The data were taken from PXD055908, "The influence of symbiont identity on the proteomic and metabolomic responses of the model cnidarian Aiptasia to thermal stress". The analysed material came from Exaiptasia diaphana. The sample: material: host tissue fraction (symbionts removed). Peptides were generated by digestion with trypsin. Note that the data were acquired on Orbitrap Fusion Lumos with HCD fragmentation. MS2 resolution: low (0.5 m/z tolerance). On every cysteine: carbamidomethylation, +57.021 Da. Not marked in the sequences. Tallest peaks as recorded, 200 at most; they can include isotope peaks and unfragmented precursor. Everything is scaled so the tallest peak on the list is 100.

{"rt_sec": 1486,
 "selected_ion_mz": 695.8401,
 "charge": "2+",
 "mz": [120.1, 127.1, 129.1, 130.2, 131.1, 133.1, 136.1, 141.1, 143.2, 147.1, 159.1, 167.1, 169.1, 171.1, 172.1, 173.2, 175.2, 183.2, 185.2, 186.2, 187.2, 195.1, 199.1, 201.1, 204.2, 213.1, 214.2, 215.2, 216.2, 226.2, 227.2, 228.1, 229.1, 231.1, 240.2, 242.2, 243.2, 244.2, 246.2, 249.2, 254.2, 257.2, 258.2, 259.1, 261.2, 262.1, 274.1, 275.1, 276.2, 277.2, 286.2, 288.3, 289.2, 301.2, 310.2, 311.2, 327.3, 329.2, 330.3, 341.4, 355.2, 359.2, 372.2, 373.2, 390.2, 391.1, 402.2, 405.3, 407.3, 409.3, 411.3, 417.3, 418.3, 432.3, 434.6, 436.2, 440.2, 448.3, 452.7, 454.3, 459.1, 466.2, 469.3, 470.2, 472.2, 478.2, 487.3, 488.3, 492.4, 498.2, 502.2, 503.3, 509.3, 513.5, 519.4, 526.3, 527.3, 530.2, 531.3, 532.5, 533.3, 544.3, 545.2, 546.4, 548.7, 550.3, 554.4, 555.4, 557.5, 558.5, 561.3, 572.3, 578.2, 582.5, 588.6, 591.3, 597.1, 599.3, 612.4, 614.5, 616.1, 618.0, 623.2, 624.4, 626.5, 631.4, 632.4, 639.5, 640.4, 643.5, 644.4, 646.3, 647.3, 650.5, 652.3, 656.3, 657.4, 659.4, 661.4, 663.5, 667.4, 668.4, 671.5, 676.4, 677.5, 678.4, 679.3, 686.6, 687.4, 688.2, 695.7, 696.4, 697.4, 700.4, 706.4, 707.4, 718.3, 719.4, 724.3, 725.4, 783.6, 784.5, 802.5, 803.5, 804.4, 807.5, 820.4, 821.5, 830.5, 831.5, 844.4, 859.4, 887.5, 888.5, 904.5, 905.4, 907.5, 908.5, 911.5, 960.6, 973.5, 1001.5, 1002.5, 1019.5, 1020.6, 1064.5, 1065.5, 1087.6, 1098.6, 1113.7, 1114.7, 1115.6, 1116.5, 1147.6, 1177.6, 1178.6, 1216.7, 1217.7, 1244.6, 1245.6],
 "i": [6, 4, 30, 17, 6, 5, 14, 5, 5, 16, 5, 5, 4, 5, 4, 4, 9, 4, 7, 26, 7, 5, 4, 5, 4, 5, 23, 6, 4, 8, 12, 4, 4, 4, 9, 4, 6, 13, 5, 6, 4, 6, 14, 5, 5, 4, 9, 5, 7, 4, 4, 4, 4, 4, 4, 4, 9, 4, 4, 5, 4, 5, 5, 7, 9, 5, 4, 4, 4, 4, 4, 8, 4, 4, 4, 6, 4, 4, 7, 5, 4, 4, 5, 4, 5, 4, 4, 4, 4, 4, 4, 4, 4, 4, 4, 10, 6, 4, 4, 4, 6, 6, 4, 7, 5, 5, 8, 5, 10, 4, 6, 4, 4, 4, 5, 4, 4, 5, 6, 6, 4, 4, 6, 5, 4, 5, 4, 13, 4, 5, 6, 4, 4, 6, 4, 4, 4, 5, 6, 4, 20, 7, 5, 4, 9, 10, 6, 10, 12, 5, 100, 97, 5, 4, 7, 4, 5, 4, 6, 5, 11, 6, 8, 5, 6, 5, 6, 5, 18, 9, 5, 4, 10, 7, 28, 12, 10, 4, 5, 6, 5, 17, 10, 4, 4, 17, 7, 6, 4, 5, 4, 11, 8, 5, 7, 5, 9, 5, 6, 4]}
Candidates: {"SRYFLYGNNEK": "99%"}
PTMs: none
Precursor mass error: -1.5 ppm
Bond coverage: 9 of 10
Ion assignments:
120.1,immonium F
129.1,y1-18
136.1,immonium Y
147.1,y1
226.2,b2-18
227.2,b2-17
244.2,b2
276.2,y2
373.2,y3-17
390.2,y3 or b3-17
407.3,b3
487.3,y4-17
526.3,a4
554.4,b4
561.3,y5
667.4,b5
668.4,b5 13C
686.6,parent-18^2+
724.3,y6
830.5,b6
831.5,b6 13C
887.5,b7
888.5,b7 13C
1001.5,b8
1002.5,b8 13C
1098.6,b9-17
1115.6,b9
1116.5,b9 13C
1147.6,y9
1244.6,b10
1245.6,b10 13C